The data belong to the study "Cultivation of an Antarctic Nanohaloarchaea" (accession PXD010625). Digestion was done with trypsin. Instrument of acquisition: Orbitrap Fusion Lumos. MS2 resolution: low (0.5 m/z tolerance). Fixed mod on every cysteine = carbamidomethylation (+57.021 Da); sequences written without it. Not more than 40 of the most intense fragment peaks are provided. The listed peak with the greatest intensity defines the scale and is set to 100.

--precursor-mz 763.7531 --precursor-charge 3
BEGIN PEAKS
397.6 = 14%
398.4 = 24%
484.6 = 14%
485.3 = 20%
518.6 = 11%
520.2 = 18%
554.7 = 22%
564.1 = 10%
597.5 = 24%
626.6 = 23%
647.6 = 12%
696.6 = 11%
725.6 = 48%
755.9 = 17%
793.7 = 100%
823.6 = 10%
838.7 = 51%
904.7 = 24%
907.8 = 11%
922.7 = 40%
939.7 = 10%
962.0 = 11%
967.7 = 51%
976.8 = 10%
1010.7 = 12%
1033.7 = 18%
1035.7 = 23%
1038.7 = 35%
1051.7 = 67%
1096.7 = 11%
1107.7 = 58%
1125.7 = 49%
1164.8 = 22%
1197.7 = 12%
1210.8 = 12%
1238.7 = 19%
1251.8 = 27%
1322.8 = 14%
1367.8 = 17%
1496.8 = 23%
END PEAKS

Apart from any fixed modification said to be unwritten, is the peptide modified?
No, nothing to report.

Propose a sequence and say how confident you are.
SGRPLDVLEASLEEPVTVHLK
Confidence in the match: very strong, 99%

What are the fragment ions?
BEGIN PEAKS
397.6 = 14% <y7++>
398.4 = 24% <b4+>
484.6 = 14% <b9++>
485.3 = 20% <?>
518.6 = 11% <?>
520.2 = 18% <b10++>
554.7 = 22% <b11-H2O++>
564.1 = 10% <?>
597.5 = 24% <y5+>
626.6 = 23% <y11++ or b6+>
647.6 = 12% <?>
696.6 = 11% <y6+>
725.6 = 48% <b7+>
755.9 = 17% <?>
793.7 = 100% <y7+>
823.6 = 10% <y15-H2O++>
838.7 = 51% <b8+>
904.7 = 24% <y8-H2O+>
907.8 = 11% <?>
922.7 = 40% <y8+>
939.7 = 10% <a9+>
962.0 = 11% <?>
967.7 = 51% <b9+>
976.8 = 10% <?>
1010.7 = 12% <?>
1033.7 = 18% <y9-H2O+>
1035.7 = 23% <?>
1038.7 = 35% <b10+>
1051.7 = 67% <y9+>
1096.7 = 11% <?>
1107.7 = 58% <b11-H2O+>
1125.7 = 49% <b11+>
1164.8 = 22% <y10+>
1197.7 = 12% <?>
1210.8 = 12% <?>
1238.7 = 19% <b12+>
1251.8 = 27% <y11+>
1322.8 = 14% <y12+>
1367.8 = 17% <b13+>
1496.8 = 23% <b14+>
END PEAKS

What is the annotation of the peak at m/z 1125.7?
That peak, m/z 1125.7, is b11+: the first 11 residues (SGRPLDVLEAS), charge 1+.